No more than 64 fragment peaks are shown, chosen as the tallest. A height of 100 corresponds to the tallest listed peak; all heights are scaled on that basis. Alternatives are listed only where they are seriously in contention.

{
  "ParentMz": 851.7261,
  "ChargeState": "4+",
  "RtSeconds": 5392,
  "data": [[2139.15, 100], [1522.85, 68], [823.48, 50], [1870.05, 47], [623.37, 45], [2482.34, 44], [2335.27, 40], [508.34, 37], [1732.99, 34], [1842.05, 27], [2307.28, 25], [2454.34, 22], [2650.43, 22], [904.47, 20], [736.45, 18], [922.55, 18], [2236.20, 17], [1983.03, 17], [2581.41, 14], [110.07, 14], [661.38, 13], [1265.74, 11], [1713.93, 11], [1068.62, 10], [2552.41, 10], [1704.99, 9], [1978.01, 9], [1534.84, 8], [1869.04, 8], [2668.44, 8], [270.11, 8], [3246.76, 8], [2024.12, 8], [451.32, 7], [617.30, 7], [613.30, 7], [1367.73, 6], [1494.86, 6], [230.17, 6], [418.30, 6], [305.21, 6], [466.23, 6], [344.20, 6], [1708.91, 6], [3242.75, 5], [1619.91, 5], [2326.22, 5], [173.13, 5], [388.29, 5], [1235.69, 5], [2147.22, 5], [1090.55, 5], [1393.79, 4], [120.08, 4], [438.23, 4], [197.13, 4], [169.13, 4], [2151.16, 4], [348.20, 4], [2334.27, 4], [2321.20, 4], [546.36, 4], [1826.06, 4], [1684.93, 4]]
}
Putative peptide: (tmtpro)-LQDQDWK(tmtpro)PLHPGDPVFVSLDGK(tmtpro)
Confidence in the match: firm, 99%
Monoisotopic mass: 3402.8758 Da
Intensity explained: 85%
Cleavages seen: 19 of 21
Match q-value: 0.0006
Protein: Aspartoacylase (Aspa, Q9R1T5)
Species: Rattus norvegicus
Neutral mass: 3402.875 Da
Termini: one end was not made by the enzyme
Explained peaks: imm. H = 110.07 | imm. F = 120.08 | PV-CO internal = 169.13 | PV internal = 197.13 | PGD internal = 270.11 | tag ion = 305.21 | PVF internal = 344.20 | PLH internal = 348.20 | b1 = 418.30 | y1 = 451.32 | PGDPV internal = 466.23 | y2 = 508.34 | b2 = 546.36 | PGDPVF internal = 613.30 | PLHPGD internal = 617.30 | y3 = 623.37 | b3 = 661.38 | y4 = 736.45 | y5 = 823.48 | b5 = 904.47 | y6 = 922.55 | b6 = 1090.55 | y9 = 1265.74 | a7 = 1494.86 | b7 = 1522.85 | y12 = 1534.84 | b8 = 1619.91 | a9 = 1704.99 | b9 = 1732.99 | a10 = 1842.05 | b10 = 1870.05 | b12 = 2024.12 | b13 = 2139.15 | b14 = 2236.20 | a15 = 2307.28 | b15 = 2335.27 | a16 = 2454.34 | b16 = 2482.34 | b17 = 2581.41 | b18-H2O = 2650.43 | b18 = 2668.44

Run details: The material is from Rattus norvegicus. Conditions of this sample: material: hippocampus; time: young adult (8 weeks old at start); tmt mix: ethanol gavage and water gavage rats; fraction: 6. The proteins were cleaved with trypsin. The instrument used was Q Exactive HF.